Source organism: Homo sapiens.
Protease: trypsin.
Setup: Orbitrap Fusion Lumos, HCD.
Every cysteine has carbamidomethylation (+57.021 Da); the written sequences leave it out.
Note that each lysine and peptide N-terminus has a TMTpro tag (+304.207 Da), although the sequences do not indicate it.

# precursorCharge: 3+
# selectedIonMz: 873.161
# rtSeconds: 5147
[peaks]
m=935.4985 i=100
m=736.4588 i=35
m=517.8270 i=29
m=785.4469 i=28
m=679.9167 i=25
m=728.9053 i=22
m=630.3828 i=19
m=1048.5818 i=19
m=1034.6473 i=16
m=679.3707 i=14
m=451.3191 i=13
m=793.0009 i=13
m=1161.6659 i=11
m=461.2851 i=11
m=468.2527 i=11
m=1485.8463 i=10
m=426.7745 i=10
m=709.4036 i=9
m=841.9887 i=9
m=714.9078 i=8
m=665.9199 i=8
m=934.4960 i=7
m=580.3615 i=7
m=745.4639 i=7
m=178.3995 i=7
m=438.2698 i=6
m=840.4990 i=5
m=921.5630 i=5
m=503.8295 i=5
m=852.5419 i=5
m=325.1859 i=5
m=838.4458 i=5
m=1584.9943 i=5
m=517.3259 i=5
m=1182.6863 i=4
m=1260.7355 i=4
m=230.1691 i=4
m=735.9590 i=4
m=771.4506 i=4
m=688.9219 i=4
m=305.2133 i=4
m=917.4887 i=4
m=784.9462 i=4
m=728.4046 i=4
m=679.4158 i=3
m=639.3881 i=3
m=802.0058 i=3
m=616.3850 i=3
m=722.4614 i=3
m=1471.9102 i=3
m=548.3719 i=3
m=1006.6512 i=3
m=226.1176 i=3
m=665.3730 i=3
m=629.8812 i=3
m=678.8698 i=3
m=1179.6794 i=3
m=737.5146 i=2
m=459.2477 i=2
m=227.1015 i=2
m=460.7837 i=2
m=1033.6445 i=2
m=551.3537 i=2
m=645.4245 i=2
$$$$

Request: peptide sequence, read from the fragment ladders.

A neutral mass of 2616.461 Da follows from the precursor at m/z 873.161 with charge 3+.

For the y series, read from the C-terminus and start from water plus a proton (19.018):
y1 451.3191: +432.3013 = K(+304.21)
y2 580.3615: +129.0424 = E
y3 709.4036: +129.0421 = E
y4 838.4458: +129.0422 = E
y5 935.4985: +97.0527 = P
y6 1048.5818: +113.0833 = L/I
y7 1161.6659: +113.0841 = L/I
y8 1260.7355: +99.0696 = V
y10 1485.8463: +225.1108 = a gap consistent with P + Q
From the last y ion to the whole peptide (MH+): 1131.62 = residues not identified by this step

The b series is read from the N-terminus and starts from a proton (1.007):
b1 737.5146: +736.5073 = K(+304.21) with the terminal +304.21
b2 852.5419: +115.0273 = D

b 852.5419 plus y 1485.8463 differs from the neutral mass plus two protons by 280.09 = residues not identified by this step

Reading, N- to C-terminus: KD[280.09][225.1108]VLLPEEEK (unresolved stretches are given as masses). L = Leu or Ile.

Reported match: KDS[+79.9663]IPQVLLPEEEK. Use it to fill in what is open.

S[+79.9663]I accounts for the 280.09 gap (calc. 280.082).
PQ accounts for the 225.1108 gap (calc. 225.111).
Calculated mass 2616.460 Da; observed 2616.461 Da.

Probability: 99%
Explained peaks:
m/z 226.12: internal PQ
m/z 227.10: internal PE
m/z 305.21: tag ion
m/z 325.19: internal PQV
m/z 426.77: b2^2+
m/z 438.27: internal IPQV
m/z 451.32: y1
m/z 459.25: y5-H2O^2+
m/z 461.29: b3-H3PO4^2+
m/z 468.25: y5^2+
m/z 517.83: b4-H3PO4^2+
m/z 551.35: internal PQVLL
m/z 580.36: y2
m/z 630.38: b6-H3PO4^2+
m/z 679.37: b6^2+
m/z 679.92: b7-H3PO4^2+
m/z 709.40: y3
m/z 728.91: b7^2+
m/z 736.46: b8-H3PO4^2+
m/z 737.51: b1
m/z 785.45: b8^2+
m/z 793.00: b9-H3PO4^2+
m/z 838.45: y4
m/z 840.50: prec-H3PO4^3+
m/z 841.99: b9^2+
m/z 852.54: b2
m/z 917.49: y5-H2O
m/z 921.56: b3-H3PO4
m/z 935.50: y5
m/z 1034.65: b4-H3PO4
m/z 1048.58: y6
m/z 1161.67: y7
m/z 1260.74: y8
m/z 1471.91: b8-H3PO4
m/z 1485.85: y10
m/z 1584.99: b9-H3PO4